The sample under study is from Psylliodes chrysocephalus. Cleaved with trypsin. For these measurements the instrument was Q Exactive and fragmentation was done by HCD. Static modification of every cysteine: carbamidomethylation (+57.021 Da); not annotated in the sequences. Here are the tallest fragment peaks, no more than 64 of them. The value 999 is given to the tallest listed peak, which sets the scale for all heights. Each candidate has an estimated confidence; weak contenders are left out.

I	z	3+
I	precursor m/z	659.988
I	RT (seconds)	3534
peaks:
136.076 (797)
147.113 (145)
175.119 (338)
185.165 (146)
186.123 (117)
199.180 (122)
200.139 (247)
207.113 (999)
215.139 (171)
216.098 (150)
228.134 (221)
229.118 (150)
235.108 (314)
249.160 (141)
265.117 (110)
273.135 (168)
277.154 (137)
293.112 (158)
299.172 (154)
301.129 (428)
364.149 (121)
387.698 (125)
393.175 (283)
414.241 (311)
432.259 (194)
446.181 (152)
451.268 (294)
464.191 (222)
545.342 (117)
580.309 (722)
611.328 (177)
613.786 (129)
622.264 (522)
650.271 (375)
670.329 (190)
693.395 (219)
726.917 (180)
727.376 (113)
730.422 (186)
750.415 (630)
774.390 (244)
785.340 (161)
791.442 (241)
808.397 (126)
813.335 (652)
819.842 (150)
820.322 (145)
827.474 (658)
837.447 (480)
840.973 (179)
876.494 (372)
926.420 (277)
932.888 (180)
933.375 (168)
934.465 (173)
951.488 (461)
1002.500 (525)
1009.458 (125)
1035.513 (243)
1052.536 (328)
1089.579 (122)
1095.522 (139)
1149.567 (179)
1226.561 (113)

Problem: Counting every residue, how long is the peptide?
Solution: 15 amino acid residues.

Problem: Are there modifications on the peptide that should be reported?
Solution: No reportable modification.

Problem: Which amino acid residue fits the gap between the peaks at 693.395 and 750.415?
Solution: The separation is 57.020, consistent with glycine (G) at residue mass 57.021.

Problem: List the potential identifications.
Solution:
  HYYWYLTNSGIEYLR - 0.99

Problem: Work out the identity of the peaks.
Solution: 175.119 = y1 +R, 451.268 = y3 +YL, 580.309 = y4 +E, 693.395 = y5 +I, 750.415 = y6 +G, 837.447 = y7 +S, 951.488 = y8 +N, 1052.536 = y9 +T, 301.129 = b2 +HY, 464.191 = b3 +Y, 650.271 = b4 +W, 813.335 = b5 +Y, 926.420 = b6 +L, 934.465 = y8-NH3, 1035.513 = y9-NH3, 446.181 = b3-H2O, 1009.458 = b7-H2O, 273.135 = a2, 785.340 = a5, 215.139 = int(LT), 216.098 = int(TN), 249.160 = int(YL-CO), 265.117 = int(EY-CO), 277.154 = int(YL), 293.112 = int(EY), 136.076 = Y immonium

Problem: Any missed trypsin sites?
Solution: Zero missed sites.

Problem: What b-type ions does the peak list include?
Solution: b2, b3, b4, b5 and b6.